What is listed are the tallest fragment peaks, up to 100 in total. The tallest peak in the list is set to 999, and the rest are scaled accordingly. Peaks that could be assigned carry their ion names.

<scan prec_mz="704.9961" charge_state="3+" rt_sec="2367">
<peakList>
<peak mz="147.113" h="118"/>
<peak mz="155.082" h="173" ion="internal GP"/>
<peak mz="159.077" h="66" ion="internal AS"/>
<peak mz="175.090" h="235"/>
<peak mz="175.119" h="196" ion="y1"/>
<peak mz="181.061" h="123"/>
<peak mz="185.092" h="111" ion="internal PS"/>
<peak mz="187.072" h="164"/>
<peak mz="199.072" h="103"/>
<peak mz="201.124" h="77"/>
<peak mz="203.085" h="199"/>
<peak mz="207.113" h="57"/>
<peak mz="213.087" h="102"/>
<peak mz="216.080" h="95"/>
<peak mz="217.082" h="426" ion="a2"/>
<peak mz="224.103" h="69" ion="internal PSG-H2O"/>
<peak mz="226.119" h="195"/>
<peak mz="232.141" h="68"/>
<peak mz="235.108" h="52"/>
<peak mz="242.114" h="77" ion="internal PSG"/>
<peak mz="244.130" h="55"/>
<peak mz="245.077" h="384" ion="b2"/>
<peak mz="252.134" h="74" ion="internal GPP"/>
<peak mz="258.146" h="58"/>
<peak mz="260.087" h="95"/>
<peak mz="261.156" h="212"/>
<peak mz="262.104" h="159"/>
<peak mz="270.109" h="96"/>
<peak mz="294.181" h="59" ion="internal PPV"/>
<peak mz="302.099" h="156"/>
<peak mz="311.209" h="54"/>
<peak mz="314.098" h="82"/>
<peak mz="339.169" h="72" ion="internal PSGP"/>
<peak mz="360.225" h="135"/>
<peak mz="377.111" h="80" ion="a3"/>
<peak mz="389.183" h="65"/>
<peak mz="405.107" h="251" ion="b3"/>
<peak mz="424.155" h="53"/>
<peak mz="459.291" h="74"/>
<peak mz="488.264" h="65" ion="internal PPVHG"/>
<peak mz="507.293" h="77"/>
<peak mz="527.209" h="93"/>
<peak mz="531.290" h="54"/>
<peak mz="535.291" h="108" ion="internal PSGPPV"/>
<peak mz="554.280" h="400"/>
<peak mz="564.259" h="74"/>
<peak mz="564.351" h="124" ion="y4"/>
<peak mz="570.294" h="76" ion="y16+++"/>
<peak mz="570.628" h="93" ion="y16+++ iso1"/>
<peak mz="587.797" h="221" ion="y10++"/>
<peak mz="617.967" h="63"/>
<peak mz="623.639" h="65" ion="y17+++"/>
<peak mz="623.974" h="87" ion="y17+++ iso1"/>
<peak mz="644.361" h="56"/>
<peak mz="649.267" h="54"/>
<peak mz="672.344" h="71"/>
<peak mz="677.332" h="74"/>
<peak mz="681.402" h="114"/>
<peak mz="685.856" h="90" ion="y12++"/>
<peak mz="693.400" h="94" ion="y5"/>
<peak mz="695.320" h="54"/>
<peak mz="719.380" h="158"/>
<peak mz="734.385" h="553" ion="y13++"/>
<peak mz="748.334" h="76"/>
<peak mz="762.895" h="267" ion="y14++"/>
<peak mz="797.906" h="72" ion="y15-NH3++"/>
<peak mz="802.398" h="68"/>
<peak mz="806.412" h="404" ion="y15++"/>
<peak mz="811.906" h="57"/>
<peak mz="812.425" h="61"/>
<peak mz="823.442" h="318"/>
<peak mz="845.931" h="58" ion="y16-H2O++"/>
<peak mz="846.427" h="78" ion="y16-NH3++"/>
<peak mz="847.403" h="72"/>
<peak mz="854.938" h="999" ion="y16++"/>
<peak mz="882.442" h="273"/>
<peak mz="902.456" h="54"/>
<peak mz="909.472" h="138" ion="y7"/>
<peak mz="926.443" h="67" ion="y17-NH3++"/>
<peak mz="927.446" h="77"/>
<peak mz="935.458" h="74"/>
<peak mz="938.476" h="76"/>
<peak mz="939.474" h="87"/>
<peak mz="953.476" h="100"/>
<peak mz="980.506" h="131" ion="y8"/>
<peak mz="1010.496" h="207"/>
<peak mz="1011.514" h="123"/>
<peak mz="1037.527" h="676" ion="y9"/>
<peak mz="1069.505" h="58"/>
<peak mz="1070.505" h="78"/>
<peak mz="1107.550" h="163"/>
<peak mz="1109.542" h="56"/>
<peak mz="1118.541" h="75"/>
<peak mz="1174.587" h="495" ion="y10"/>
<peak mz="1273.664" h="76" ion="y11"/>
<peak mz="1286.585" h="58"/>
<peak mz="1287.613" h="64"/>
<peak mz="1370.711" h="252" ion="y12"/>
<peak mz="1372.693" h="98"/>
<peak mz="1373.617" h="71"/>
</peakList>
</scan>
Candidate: DEC[+57.0215]PSGPPVHGASEEYLLR (99%)
Modifications: carbamidomethylation on C3 | Chemical formula: C90H137N25O32S | Share of listed intensity explained: 52% | Bond coverage: 14 of 18 | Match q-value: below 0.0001 | Order taken from the database: D1-E2, S13-E14, Y16-L18

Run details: Proteins were subjected to digestion with trypsin. For these spectra the fragmentation method was HCD.